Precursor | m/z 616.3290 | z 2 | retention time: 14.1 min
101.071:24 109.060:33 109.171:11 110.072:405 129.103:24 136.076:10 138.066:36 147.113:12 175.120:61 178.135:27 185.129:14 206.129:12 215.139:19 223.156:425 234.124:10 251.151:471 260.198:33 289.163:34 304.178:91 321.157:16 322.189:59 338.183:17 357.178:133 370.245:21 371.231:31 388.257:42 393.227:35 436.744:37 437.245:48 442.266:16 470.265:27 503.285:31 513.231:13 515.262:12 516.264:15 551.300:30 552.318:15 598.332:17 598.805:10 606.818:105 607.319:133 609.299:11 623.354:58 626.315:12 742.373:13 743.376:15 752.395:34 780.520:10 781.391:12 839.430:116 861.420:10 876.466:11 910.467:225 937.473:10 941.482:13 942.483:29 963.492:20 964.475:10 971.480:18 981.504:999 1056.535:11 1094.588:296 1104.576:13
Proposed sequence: HLAASEATIYR [0.99]
Modified residues: none; Elemental formula: C54H86N16O17; Calculated mass: 1230.6357 Da; Share of listed intensity explained: 78%; Bond coverage: 10 of 10; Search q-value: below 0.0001; Organism: Nitratidesulfovibrio vulgaris; Observed mass: 1230.643 Da
Peaks accounted for: immonium H at 110.072 | immonium Y at 136.076 | y1+ at 175.120 | internal-LA at 185.129 | internal-TI at 215.139 | a2+ at 223.156 | b2+ at 251.151 | b3-H2O+ at 304.178 | y2-NH3+ at 321.157 | b3+ at 322.189 | y2+ at 338.183 | b4+ at 393.227 | y4+ at 552.318 | prec-H2O++ at 607.319 | b6+ at 609.299 | y5+ at 623.354 | y6+ at 752.395 | b8+ at 781.391 | y7+ at 839.430 | b9-H2O+ at 876.466 | y8+ at 910.467 | y9-H2O+ at 963.492 | y9-NH3+ at 964.475 | y9+ at 981.504 | y10+ at 1094.588

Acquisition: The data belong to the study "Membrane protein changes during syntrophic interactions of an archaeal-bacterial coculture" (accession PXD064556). Species in the dataset: Nitratidesulfovibrio vulgaris str. Hildenborough and Methanococcus maripaludis S2. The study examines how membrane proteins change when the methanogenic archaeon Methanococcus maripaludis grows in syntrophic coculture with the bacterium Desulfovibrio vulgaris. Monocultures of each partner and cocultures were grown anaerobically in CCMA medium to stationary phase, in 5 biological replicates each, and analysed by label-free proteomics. The sample: material: whole cells; medium: CCMA medium, anaerobic, 37 °C; time: stationary phase. Digestion of the proteins employed trypsin. Instrument and fragmentation method: Orbitrap Exploris 480, HCD.